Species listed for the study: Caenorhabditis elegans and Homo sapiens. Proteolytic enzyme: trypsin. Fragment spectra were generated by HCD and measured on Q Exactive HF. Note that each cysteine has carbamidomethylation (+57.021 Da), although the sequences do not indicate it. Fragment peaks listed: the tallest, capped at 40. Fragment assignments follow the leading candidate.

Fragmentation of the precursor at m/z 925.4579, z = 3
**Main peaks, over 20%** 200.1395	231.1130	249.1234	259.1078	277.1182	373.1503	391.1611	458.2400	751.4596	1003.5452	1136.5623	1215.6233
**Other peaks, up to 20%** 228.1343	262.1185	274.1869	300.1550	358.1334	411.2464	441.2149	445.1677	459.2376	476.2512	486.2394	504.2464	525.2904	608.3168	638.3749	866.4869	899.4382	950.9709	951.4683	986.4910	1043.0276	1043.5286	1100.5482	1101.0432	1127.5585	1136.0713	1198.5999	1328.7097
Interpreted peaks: 200.1395: int(NI-CO), 228.1343: int(NI), 249.1234: a2, 259.1078: b2-H2O, 262.1185: int(FN), 274.1869: y2, 277.1182: b2, 300.1550: int(IAD), 358.1334: int(QND), 373.1503: b3-H2O, 391.1611: b3, 411.2464: y3, 445.1677: int(SQND), 476.2512: a4, 486.2394: b4-H2O, 504.2464: b4, 525.2904: y4, 608.3168: y10(2+), 638.3749: y5, 751.4596: y6, 866.4869: y7, 950.9709: y16(2+), 951.4683: y16(2+) M+1, 986.4910: y17(2+), 1003.5452: y8, 1043.0276: y18(2+), 1043.5286: y18(2+) M+1, 1100.5482: y19(2+), 1101.0432: y19(2+) M+1, 1127.5585: y20-NH3(2+), 1136.0713: y20(2+), 1198.5999: y10-NH3, 1215.6233: y10, 1328.7097: y11
Leading candidate: EFNIADIASQNDQLPDHDLLNHVR 99%
Formula: C119H184N36O41; Calculated mass: 2773.3420 Da; Bonds covered: 16 of 23; Source protein: Kinesin heavy chain (unc-116, P34540); Protein positions: 571-594; Protein's organism: Caenorhabditis elegans